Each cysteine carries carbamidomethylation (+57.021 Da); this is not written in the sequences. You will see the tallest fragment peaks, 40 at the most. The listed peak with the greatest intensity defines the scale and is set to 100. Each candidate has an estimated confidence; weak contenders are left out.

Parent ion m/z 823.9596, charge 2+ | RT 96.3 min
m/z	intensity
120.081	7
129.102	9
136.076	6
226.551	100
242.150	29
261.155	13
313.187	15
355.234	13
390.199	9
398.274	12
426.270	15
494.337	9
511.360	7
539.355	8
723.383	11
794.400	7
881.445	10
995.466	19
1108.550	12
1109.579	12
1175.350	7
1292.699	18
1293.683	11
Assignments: 261.155 -> y3, 390.199 -> y4, 794.400 -> y8, 881.445 -> y9, 995.466 -> y10, 1108.550 -> y11, 1292.699 -> y13, 242.150 -> b3, 355.234 -> b4, 426.270 -> b5, 539.355 -> b6, 129.102 -> y1-18, 398.274 -> a5, 511.360 -> a6, 120.081 -> imm. F
First choice: GALLALLNSASFVEGGK
Conf.: 0.99
Modifications: none
Mass error: +0.4 ppm
Explained intensity: 53%
Cleavages seen: 9 of 16
Residues the ladder does not order: G1-L3, A10-V13, G15-K17

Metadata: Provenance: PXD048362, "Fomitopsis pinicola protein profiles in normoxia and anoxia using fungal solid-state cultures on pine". The sample under study is from Fomitopsis pinicola. The enzyme used for digestion was trypsin. The instrument was Orbitrap Exploris 480.